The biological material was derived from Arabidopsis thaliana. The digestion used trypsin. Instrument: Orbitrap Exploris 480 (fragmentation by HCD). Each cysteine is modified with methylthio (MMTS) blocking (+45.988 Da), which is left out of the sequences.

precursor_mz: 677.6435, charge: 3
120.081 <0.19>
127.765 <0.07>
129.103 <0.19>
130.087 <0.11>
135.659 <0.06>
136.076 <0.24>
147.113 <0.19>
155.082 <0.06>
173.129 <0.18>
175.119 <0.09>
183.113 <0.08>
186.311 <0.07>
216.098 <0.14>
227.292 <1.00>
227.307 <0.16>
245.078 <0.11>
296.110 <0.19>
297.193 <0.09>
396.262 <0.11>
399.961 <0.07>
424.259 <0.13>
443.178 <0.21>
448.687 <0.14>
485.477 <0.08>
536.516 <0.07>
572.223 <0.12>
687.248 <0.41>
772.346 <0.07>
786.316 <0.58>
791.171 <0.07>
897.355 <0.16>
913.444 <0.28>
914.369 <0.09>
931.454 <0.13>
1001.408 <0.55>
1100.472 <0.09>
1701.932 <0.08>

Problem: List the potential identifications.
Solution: VGPGINYETVSQVDEFCK [very high, 99%]

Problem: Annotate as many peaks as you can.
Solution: imm. F (120.081), a2 (129.103), y1-NH3 (130.087), imm. Y (136.076), y1 (147.113), int(GP) (155.082), int(SQ) (216.098), int(DE) (245.078), y2 (296.110), a5 (396.262), b5 (424.259), y3 (443.178), y7-H2O++ (448.687), y4 (572.223), y5 (687.248), y6 (786.316), y7-NH3 (897.355), b9-H2O (913.444), y7 (914.369), b9 (931.454), y8 (1001.408), y9 (1100.472)

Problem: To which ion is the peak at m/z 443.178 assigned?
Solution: The peak at m/z 443.178 belongs to y3, i.e. the last 3 residues (FCK), charge 1+.